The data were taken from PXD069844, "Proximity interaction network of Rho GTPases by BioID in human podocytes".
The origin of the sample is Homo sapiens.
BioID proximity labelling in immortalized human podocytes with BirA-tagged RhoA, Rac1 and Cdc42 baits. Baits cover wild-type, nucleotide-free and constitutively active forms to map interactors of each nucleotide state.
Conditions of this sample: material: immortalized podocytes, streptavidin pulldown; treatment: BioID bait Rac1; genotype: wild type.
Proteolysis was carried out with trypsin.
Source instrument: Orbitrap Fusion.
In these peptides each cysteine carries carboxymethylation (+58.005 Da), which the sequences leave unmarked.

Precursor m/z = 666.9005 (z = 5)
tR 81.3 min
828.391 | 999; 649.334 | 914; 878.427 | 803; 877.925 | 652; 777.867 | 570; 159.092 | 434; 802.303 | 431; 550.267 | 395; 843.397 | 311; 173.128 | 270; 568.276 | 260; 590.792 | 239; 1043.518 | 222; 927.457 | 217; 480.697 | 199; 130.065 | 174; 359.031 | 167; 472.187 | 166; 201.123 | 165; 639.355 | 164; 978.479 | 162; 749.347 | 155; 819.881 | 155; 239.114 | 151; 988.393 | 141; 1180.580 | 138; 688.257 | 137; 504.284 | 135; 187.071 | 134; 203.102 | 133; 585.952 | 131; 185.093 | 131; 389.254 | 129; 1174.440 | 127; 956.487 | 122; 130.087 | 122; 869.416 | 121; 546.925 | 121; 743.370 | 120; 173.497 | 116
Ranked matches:
* GDERDDNWGETTTVVTGTSEHSISHDDLTR | very strong, 99%
Molecular formula: C135H208N42O57
Mass error: -0.2 ppm
Explained intensity: 65%
Bond coverage: 13 of 29
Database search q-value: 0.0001
Protein: Vang-like protein 2 (VANGL2, Q9ULK5)
Protein positions: 61-90
Organism: Homo sapiens
Precursor neutral mass: 3329.466 Da
Annotation:
| m/z | ion |
|---|---|
| 389.254 | y_3 |
| 504.284 | y_4 |
| 843.397 | y_7 |
| 956.487 | y_8 |
| 1043.518 | y_9 |
| 1180.580 | y_10 |
| 590.792 | y_10²⁺ |
| 777.867 | y_14²⁺ |
| 828.391 | y_15²⁺ |
| 877.925 | y_16²⁺ |
| 927.457 | y_17²⁺ |
| 688.257 | b_6 |
| 802.303 | b_7 |
| 1174.440 | b_10 |
| 819.881 | y_15-NH3²⁺ |
| 869.416 | y_16-NH3²⁺ |
| 173.128 | internal TV-CO |
| 185.093 | internal TT-H2O |
| 187.071 | internal GE |
| 201.123 | internal TV |
| 203.102 | internal TT |
| 159.092 | Imm-W |
| 878.427 | y_16²⁺ M+1 |